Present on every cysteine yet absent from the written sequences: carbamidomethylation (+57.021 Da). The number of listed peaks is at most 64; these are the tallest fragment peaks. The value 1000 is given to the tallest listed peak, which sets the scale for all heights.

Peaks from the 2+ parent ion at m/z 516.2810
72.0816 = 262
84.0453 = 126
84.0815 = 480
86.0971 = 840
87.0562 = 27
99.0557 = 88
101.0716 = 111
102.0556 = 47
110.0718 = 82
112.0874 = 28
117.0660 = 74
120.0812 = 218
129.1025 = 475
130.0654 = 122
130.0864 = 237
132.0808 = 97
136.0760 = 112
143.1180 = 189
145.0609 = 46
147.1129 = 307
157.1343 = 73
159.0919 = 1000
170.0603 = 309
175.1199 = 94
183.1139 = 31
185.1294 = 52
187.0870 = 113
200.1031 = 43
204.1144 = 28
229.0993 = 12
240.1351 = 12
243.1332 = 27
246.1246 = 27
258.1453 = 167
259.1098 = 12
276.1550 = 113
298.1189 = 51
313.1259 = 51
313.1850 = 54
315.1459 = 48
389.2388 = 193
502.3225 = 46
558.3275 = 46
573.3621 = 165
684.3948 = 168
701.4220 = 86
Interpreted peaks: y1 at 147.1129, y2 at 276.1550, y3 at 389.2388, y4 at 502.3225, y5 at 573.3621, y6 at 701.4220, b2 at 145.0609, y1-H2O at 129.1025, y1-NH3 at 130.0864, y2-H2O at 258.1453, y6-NH3 at 684.3948, b3-H2O at 313.1259, a2 at 117.0660, internal AI-CO at 157.1343, internal AI at 185.1294, internal QA at 200.1031, internal LE at 243.1332, internal QAI at 313.1850, internal WQ at 315.1459, Imm-E-H2O at 84.0453, Imm-K-NH3 at 84.0815, Imm-L/I at 86.0971, Imm-Q at 101.0716, Imm-E at 102.0556, Imm-W at 159.0919
Matches:
- GSWQAILEK - 99%
Molecular formula: C47H74N12O14; Theoretical neutral mass: 1030.5447 Da; Backbone bonds with an ion: 7 of 8; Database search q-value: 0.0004; Measured neutral mass: 1030.547 Da; Residues the ladder does not order: G1-S2

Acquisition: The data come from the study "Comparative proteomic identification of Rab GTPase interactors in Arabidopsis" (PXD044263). organism=Arabidopsis thaliana. The sample: strain: Col-0; material: roots; treatment: naphthyl acetic acid; dose: 5 µM; time: 3 days after treatment (17 days growth); medium: 0.3x Murashige and Skoog, 1% sucrose, liquid; extract: anti-GFP co-immunoprecipitation of crosslinked microsomes. The digest was prepared with trypsin. The spectra were recorded on Q Exactive.